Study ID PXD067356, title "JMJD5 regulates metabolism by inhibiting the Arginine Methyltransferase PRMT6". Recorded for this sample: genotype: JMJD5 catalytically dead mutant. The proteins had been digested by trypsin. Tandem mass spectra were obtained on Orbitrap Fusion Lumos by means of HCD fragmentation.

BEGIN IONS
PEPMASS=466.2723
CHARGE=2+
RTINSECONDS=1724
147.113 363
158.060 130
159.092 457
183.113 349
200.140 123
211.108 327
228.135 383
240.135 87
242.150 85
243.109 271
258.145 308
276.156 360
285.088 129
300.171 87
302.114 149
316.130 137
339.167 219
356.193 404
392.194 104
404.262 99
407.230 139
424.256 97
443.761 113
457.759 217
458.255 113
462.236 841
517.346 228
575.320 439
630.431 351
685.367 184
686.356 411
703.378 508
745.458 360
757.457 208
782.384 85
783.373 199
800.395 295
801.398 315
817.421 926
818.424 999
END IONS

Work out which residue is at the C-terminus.
Lysine, K.

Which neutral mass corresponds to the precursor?
Result 930.530 Da; calc: (m/z − 1.00728) × 2.

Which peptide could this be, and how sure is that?
WDIITRK (confidence 99%)

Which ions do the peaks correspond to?
159.092,Imm-W
147.113,y1
745.458,y6
630.431,y5
517.346,y4
457.759,precursor-NH3^2+
302.114,b2
404.262,y3
Further peaks fit a co-eluting peptide: LNQLWEK [z=2] - b2 228.135, y2 276.156, b3 356.193, y3 462.236, y4 575.320, y5 703.378, y6 817.421